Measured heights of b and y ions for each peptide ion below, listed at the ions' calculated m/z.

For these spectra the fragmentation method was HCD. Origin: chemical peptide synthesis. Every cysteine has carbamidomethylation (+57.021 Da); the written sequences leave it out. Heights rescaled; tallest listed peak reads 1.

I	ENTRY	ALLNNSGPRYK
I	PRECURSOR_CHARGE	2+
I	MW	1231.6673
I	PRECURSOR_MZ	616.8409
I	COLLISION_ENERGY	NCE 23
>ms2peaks
[147.113,0.12] y1
[185.128,0.32] b2
[298.213,0.12] b3
[468.238,0.36] y8²⁺
[524.780,1.00] y9²⁺
[563.330,0.15] y4
[581.322,0.19] y10²⁺
[620.352,0.24] y5
[707.383,0.24] y6
[821.426,0.22] y7
[935.469,0.52] y8
[1048.553,0.31] y9
[1086.569,0.04] b10

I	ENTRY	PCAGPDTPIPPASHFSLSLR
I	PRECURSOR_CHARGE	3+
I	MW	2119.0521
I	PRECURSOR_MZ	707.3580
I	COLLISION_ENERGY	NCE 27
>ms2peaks
[175.119,0.03] y1
[258.091,0.08] b2
[288.203,0.03] y2
[386.149,0.04] b4
[430.243,0.02] y7²⁺
[557.804,0.03] y10²⁺
[575.351,0.03] y5
[598.229,0.06] b6
[606.330,1.00] y11²⁺
[699.277,0.11] b7
[711.399,0.05] y13²⁺
[722.420,0.03] y6
[761.922,0.06] y14²⁺
[867.962,0.05] y16²⁺
[909.413,0.18] b9
[931.992,0.08] y18²⁺
[1114.600,0.09] y10
[1211.653,0.19] y11

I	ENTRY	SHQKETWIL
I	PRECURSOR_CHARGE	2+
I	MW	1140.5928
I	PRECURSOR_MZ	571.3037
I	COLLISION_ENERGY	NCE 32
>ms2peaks
[132.102,0.20] y1
[225.098,1.00] b2
[245.186,0.26] y2
[353.157,0.30] b3
[356.175,0.06] b6²⁺
[449.214,0.45] b7²⁺
[481.252,0.08] b4
[505.756,0.12] b8²⁺
[610.294,0.16] b5
[711.342,0.24] b6
[897.421,0.56] b7
[1010.505,0.10] b8

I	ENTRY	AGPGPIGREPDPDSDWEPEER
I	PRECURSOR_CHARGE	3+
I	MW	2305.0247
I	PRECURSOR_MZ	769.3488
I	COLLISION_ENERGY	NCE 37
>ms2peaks
[129.066,0.06] b2
[175.119,0.29] y1
[226.119,0.12] b3
[283.140,0.10] b4
[304.162,0.35] y2
[433.204,0.03] y3
[530.257,1.00] y4
[630.262,0.06] y10²⁺
[659.299,0.25] y5
[706.399,0.03] b8
[835.442,0.07] b9
[845.379,0.52] y6
[907.385,0.15] y15²⁺
[963.927,0.07] y16²⁺
[1012.453,0.26] y17²⁺
[1040.964,0.28] y18²⁺
[1047.438,0.39] y8
[1162.465,0.14] y9
[1259.517,0.51] y10
[1471.597,0.05] y12

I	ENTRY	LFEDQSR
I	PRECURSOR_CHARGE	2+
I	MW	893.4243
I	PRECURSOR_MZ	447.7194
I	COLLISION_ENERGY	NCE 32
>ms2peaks
[175.119,0.06] y1
[261.160,0.09] b2
[262.151,0.03] y2
[390.202,0.29] b3
[390.210,0.29] y3
[505.229,0.28] b4
[505.237,0.28] y4
[634.279,1.00] y5
[781.348,0.54] y6

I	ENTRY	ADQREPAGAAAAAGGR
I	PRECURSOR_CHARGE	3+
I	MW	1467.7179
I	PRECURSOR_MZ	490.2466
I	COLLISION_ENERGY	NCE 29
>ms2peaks
[175.119,0.05] y1
[180.603,0.01] y4²⁺
[187.071,0.04] b2
[216.122,0.03] y5²⁺
[232.140,0.02] y2
[251.640,0.05] y6²⁺
[287.159,0.04] y7²⁺
[289.162,0.33] y3
[300.640,0.03] b5²⁺
[315.130,0.01] b3
[349.167,0.06] b6²⁺
[360.199,0.68] y4
[384.685,0.06] b7²⁺
[413.196,0.24] b8²⁺
[431.236,1.00] y5
[448.715,0.61] b9²⁺
[471.231,0.04] b4
[484.233,0.50] b10²⁺
[502.273,0.85] y6
[519.752,0.21] b11²⁺
[555.270,0.05] b12²⁺
[573.310,0.43] y7
[577.805,0.04] y13²⁺
[600.274,0.14] b5
[641.834,0.12] y14²⁺
[644.347,0.06] y8
[647.810,0.01] b15²⁺
[697.326,0.04] b6
[699.348,0.04] y15²⁺
[701.369,0.20] y9
[768.363,0.13] b7
[772.406,0.04] y10
[825.385,0.22] b8
[896.422,0.32] b9
[967.459,0.15] b10
[1038.496,0.04] b11

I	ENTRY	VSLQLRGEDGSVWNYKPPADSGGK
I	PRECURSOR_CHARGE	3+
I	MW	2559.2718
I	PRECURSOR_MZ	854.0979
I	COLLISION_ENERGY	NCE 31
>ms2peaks
[147.113,0.07] y1
[187.108,0.03] b2
[204.134,0.04] y2
[261.156,0.04] y3
[348.188,0.15] y4
[364.682,0.03] y8²⁺
[428.730,0.03] y9²⁺
[510.261,0.03] y10²⁺
[567.283,0.03] y11²⁺
[571.794,0.03] b11²⁺
[631.305,0.09] y7
[660.323,0.05] y12²⁺
[697.436,0.04] b6
[714.367,0.08] b13²⁺
[728.357,1.00] y8
[771.389,0.07] b14²⁺
[781.884,0.03] y15²⁺
[852.921,0.06] b15²⁺
[856.452,0.13] y9
[965.495,0.03] b17²⁺
[998.527,0.14] b9
[1019.516,0.06] y10
[1055.548,0.03] b10
[1107.053,0.05] b20²⁺
[1133.559,0.09] y11
[1142.580,0.10] b11
[1241.648,0.27] b12
[1319.638,0.03] y12
[1427.728,0.09] b13
[1541.771,0.07] b14
[1704.834,0.05] b15

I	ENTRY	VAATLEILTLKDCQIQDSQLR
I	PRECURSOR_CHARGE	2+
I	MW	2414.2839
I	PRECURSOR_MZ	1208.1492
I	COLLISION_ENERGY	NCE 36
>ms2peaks
[171.113,0.18] b2
[175.119,0.10] y1
[242.150,0.27] b3
[503.294,1.00] y4
[585.324,0.32] b6
[618.321,0.12] y5
[698.408,0.10] b7
[746.379,0.13] y6
[859.449,0.15] y14²⁺
[859.463,0.15] y7
[987.522,0.11] y8
[1147.552,0.67] y9
[1262.579,0.76] y10
[1390.674,0.53] y11
[1503.758,0.30] y12
[1604.806,0.42] y13
[1717.890,0.44] y14